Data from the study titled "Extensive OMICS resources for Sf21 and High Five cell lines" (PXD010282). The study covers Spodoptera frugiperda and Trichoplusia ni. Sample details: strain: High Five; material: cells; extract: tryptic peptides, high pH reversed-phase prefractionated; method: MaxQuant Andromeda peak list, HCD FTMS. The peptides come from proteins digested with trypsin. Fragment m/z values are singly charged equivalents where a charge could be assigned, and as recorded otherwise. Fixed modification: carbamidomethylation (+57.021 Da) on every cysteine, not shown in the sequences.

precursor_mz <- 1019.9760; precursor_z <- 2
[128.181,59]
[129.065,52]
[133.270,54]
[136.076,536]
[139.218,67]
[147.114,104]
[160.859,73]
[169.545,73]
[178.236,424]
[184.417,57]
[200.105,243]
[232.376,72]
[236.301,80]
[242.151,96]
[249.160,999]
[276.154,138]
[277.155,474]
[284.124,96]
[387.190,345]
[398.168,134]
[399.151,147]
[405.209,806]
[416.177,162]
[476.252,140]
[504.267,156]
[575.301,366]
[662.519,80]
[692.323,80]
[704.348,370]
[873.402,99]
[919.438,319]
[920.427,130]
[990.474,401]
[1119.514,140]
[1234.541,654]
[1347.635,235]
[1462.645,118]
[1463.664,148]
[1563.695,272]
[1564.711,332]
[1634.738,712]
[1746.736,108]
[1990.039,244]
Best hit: YIQATDLS[Formyl]EASQEAVEEK (strong, 90%)
Modifications: formylation on S8; Precursor mass error: -0.2 ppm; Matched intensity: 82%; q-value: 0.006; Residues whose order the peaks leave open: Y1-I2, S11-Q12
Fragment assignments:
| m/z | ion |
|---|---|
| 249.160 | a2 |
| 405.209 | b3 |
| 1634.738 | b15 |
| 1234.541 | y11 |
| 136.076 | imm Y |
| 277.155 | b2 |
| 990.474 | y9 |
| 704.348 | y6 |
| 575.301 | y5 |
| 387.190 | y3-H2O |
| 1564.711 | y14 13C |
| 919.438 | y8 |
| 1563.695 | y14 |
| 200.105 | internal QA |
| 1347.635 | y12 |
| 416.177 | internal QATD |
| 504.267 | y4 |
| 476.252 | b4 |
| 1119.514 | y10 |
| 276.154 | y2 |
| 920.427 | b8 |
| 1462.645 | y13 |
| 1746.736 | b16-NH3 |
| 147.114 | y1 |
| 873.402 | y16-NH3^2+ |
| 242.151 | internal IQ |
| 692.323 | b6 |